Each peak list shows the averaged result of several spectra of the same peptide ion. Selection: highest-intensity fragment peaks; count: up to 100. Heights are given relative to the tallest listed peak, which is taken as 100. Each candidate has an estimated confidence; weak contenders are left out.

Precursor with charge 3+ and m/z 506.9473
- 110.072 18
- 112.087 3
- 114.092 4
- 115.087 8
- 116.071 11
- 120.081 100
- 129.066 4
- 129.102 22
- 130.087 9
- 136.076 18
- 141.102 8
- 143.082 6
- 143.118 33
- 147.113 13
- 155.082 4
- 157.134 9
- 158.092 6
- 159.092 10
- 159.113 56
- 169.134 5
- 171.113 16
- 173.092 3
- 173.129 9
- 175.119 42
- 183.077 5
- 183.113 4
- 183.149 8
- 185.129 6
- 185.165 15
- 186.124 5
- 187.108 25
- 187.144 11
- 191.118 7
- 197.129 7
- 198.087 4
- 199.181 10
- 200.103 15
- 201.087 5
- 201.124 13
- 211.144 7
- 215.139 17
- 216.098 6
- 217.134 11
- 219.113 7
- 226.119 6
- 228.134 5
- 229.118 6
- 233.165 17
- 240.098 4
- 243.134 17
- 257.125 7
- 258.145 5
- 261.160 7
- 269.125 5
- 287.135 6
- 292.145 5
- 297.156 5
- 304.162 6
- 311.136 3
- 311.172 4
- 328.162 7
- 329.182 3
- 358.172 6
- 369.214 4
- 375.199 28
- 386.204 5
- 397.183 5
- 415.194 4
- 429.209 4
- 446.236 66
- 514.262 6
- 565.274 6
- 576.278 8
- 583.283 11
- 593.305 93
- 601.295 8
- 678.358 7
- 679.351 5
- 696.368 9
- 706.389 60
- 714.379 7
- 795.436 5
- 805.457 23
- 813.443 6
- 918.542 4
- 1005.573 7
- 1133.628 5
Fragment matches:
- 120.081: imm(F)
- 593.305: y5
- 446.236: y4
- 706.389: y6
- 159.113: a2
- 175.119: y1
- 143.118: internal VA-CO
- 375.199: y3
- 187.108: b2
- 805.457: y7
- 233.165: internal LF-CO
- 171.113: internal VA
- 200.103: internal AQ
- 201.124: internal SL
- 583.283: b6-H2O
- 696.368: b7-H2O
- 173.129: internal SL-CO
- 601.295: b6
- 576.278: y5-NH3
- 115.087: internal AA-CO
- 328.162: internal AQQ
- 261.160: internal LF
- 257.125: internal QQ
- 714.379: b7
- 191.118: internal FA-CO
- 219.113: internal FA
- 1005.573: y9
- 216.098: internal QS
- 304.162: y2
- 358.172: y3-NH3
- 287.135: y2-NH3
- 158.092: y1-NH3
- 514.262: b5
- 813.443: b8
- 143.082: internal AA
- 795.436: b8-H2O
- 386.204: b4
- 258.145: b3
- 201.087: internal AE
- 1133.628: y10
- 183.077: internal AE-H2O
- 297.156: y5^2
- 918.542: y8
- 183.113: internal SL-H2O
- 429.209: y4-NH3
- 198.087: internal QS-H2O
- 415.194: internal AQQS
- 311.172: internal QSL-H2O
- 173.092: internal AE-CO
- 112.087: imm(R-NH3)
- 329.182: internal QSL
Proposed peptide: SVAQQSLVLFAAER
Certainty: 99%
Modifications: none
Elemental formula: C67H111N19O21
Theoretical neutral mass: 1517.8202 Da
Explained intensity: 72%
Cleavages seen: 12 of 13
Source protein: ATP synthase subunit alpha (atpA, P0ABB0)
Position in protein: 440-453

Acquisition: The biological source of the sample is Escherichia coli. The data were collected using HCD fragmentation.